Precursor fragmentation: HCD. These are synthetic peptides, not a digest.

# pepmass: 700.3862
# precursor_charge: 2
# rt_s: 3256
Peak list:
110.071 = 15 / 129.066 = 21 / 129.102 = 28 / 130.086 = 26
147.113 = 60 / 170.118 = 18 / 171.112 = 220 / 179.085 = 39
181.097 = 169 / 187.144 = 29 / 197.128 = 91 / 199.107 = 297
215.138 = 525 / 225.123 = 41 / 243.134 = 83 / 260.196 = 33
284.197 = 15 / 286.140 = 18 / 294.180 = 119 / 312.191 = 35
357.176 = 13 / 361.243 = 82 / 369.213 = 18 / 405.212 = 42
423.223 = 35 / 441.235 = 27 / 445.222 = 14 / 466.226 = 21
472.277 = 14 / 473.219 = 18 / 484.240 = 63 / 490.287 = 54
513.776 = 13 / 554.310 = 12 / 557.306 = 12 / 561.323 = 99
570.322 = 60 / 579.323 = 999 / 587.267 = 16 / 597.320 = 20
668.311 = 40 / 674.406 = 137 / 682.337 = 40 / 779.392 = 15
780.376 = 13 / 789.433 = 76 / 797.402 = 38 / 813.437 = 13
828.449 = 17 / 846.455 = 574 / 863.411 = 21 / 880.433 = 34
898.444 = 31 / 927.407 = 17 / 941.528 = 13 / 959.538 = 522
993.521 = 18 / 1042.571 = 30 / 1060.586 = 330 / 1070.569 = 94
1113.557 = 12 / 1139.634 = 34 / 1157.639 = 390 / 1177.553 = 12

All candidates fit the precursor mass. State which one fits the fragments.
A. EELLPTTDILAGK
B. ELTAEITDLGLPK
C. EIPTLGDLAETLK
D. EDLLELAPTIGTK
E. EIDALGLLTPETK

C
Number of matched b and y ions: 1 for A, 4 for B, 14 for C, 1 for D and 4 for E.

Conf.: 0.99
What each peak is: 147.113 = y1, 260.196 = y2, 361.243 = y3, 490.287 = y4, 561.323 = y5, 674.406 = y6, 789.433 = y7, 846.455 = y8, 959.538 = y9, 1060.586 = y10, 1157.639 = y11, 579.323 = y11^2, 243.134 = b2, 441.235 = b4, 129.102 = y1-H2O, 130.086 = y1-NH3, 472.277 = y4-H2O, 828.449 = y8-H2O, 941.528 = y9-H2O, 1042.571 = y10-H2O, 1139.634 = y11-H2O, 570.322 = y11-H2O^2, 225.123 = b2-H2O, 423.223 = b4-H2O, 215.138 = a2, 312.191 = a3, 171.112 = internal-LG, 181.097 = internal-PT-H2O, 199.107 = internal-PT, 286.140 = internal-LGD, 357.176 = internal-GDLA, 369.213 = internal-PTLG, 484.240 = internal-PTLGD, 597.320 = internal-PTLGDL